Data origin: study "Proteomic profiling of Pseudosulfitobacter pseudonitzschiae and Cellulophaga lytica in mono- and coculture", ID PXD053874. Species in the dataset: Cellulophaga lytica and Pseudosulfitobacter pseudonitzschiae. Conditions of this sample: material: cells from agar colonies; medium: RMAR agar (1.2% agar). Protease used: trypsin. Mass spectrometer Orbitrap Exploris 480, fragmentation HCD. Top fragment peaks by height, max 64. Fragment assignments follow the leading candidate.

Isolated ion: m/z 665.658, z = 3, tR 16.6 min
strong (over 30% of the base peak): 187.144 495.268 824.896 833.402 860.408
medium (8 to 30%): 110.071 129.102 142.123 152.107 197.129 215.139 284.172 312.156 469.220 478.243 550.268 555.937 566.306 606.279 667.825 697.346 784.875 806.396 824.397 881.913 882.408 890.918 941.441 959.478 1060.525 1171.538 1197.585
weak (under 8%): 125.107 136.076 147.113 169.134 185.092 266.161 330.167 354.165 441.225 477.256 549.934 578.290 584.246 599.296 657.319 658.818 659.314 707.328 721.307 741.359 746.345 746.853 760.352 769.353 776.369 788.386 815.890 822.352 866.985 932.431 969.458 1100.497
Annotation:
| m/z | ion |
|---|---|
| 147.113 | y1+ +K |
| 284.172 | y2+ +H |
| 495.268 | y4+ +PN |
| 566.306 | y5+ +A |
| 697.346 | y6+ +M |
| 860.408 | y7+ +Y |
| 959.478 | y8+ +V |
| 1060.525 | y9+ +T |
| 1197.585 | y10+ +H |
| 599.296 | y10++ |
| 667.825 | y11++ +H |
| 741.359 | y12++ +F |
| 784.875 | y13++ +S |
| 833.402 | y14++ +P |
| 555.937 | y14+++ |
| 890.918 | y15++ +D |
| 941.441 | y16++ +T |
| 215.139 | b2+ +LT |
| 330.167 | b3+ +D |
| 129.102 | y1-H2O+ |
| 266.161 | y2-H2O+ |
| 477.256 | y4-H2O+ |
| 478.243 | y4-NH3+ |
| 658.818 | y11-H2O++ |
| 659.314 | y11-NH3++ |
| 776.369 | y13-NH3++ |
| 824.397 | y14-H2O++ |
| 824.896 | y14-NH3++ |
| 881.913 | y15-H2O++ |
| 882.408 | y15-NH3++ |
| 932.431 | y16-H2O++ |
| 197.129 | b2-H2O+ |
| 312.156 | b3-H2O+ |
| 187.144 | a2+ |
| 185.092 | PS internal |
| 469.220 | PSFH internal |
| 606.279 | PSFHH internal |
| 707.328 | PSFHHT internal |
| 110.071 | imm(H) |
| 136.076 | imm(Y) |
Interpretation: LTDPSFHHTVYMAPNHK
Probability correct: 99%
Modifications: none; Molecular formula: C90H131N25O25S; Theoretical neutral mass: 1993.9469 Da; Share of listed intensity explained: 82%; Backbone bonds with an ion: 15 of 16; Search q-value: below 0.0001; Species: Cellulophaga lytica; Neutral mass: 1993.952 Da; Residues whose order the peaks leave open: P14-N15